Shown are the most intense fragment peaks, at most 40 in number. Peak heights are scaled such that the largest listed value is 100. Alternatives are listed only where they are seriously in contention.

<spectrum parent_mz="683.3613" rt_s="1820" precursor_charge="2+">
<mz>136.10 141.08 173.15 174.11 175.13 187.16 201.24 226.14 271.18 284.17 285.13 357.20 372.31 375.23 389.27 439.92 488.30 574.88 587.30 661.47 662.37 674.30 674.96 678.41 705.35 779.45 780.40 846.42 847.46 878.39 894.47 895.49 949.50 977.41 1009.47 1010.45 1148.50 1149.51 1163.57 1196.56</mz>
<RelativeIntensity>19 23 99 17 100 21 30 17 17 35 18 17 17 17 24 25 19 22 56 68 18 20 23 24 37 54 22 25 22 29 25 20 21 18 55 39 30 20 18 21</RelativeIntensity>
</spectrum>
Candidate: SLRDDTW[Trp->Kynurenin]VTLR
Estimated confidence: 90%
PTMs: oxidation to kynurenine on W7
Molecular formula: C58H96N18O20
Theoretical neutral mass: 1364.7048 Da
Bond coverage: 8 of 10
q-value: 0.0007
From protein: Protein YgiW (ygiW, P0ADU6)
Protein's organism: Escherichia coli
Precursor neutral mass: 1364.708 Da
Labelled peaks: 175.13 y1, 389.27 y3, 488.30 y4, 678.41 y5, 779.45 y6, 894.47 y7, 1009.47 y8, 201.24 b2, 357.20 b3, 587.30 b5, 878.39 b7, 439.92 b7^2+, 977.41 b8, 271.18 y2-17, 372.31 y3-17, 1148.50 y9-17, 173.15 a2, 949.50 a8, 1163.57 a10, 674.30 parent-18^2+, 780.40 y6 iso1, 1010.45 y8 iso1, 1149.51 y9-17 iso1

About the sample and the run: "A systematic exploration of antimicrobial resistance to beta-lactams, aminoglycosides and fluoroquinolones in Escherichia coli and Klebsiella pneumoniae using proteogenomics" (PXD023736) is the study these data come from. Sample source (organism): Escherichia coli. Clinical Escherichia coli and Klebsiella pneumoniae isolates were profiled by whole genome sequencing, broth microdilution susceptibility testing and shotgun proteomics to see which antimicrobial resistance proteins can be detected by LC-MS/MS and explain resistance to beta-lactams, aminoglycosides and fluoroquinolones. Protein abundances, including porins, were compared between resistant and susceptible isolates. The peptides come from proteins digested with trypsin. MS instrument: Orbitrap Fusion Lumos | fragmentation: HCD. MS2 resolution: low (0.5 m/z tolerance).